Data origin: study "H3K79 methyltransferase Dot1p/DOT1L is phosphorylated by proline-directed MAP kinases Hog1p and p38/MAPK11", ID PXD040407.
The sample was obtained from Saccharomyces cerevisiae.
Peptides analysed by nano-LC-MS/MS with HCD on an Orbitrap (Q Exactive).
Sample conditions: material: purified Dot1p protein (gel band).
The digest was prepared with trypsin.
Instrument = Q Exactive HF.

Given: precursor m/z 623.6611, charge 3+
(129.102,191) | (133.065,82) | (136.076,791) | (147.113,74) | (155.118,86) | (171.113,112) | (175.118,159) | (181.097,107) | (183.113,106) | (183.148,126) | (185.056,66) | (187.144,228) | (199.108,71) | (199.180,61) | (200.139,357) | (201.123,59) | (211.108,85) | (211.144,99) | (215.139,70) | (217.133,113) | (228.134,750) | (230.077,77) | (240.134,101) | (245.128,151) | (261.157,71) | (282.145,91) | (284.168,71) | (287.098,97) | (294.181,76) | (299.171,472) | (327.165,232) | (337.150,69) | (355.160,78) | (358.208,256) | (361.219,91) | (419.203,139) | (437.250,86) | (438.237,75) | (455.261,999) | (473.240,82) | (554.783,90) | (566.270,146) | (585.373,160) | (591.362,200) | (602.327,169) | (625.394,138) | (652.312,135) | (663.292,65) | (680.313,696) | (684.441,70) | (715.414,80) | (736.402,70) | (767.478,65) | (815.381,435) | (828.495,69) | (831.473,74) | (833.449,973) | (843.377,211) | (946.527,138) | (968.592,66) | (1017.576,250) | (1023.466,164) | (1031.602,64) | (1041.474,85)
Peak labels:
ion	m/z
y1-H2O	129.102
Imm-Y	136.076
y1	147.113
internal PT-CO	171.113
internal PT-H2O	181.097
internal TI-CO	187.144
internal PT	199.108
internal TI	215.139
internal FP-CO	217.133
y4 2+	228.134
internal FP	245.128
y2	261.157
y3	358.208
b3	419.203
y4-H2O	437.250
y4-NH3	438.237
y4	455.261
b4	566.270
y5	602.327
b5-NH3	663.292
b5	680.313
y6	715.414
a6	815.381
y7	828.495
b6	843.377
b8-H2O	1023.466
b8	1041.474
Best candidate: RDFFNYPTILFPPNK - very strong
Mods: none
Formula: C91H129N21O22
Theoretical neutral mass: 1867.9621 Da
Error: -0.3 ppm
Explained intensity: 55%
Cleavages seen: 11 of 14
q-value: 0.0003
Protein: Uncharacterized protein JIP4 (JIP4, Q03361)
Protein positions: 212-226
Species: Saccharomyces cerevisiae
Neutral mass: 1867.961 Da
Residues the ladder does not order: R1-F3, P7-T8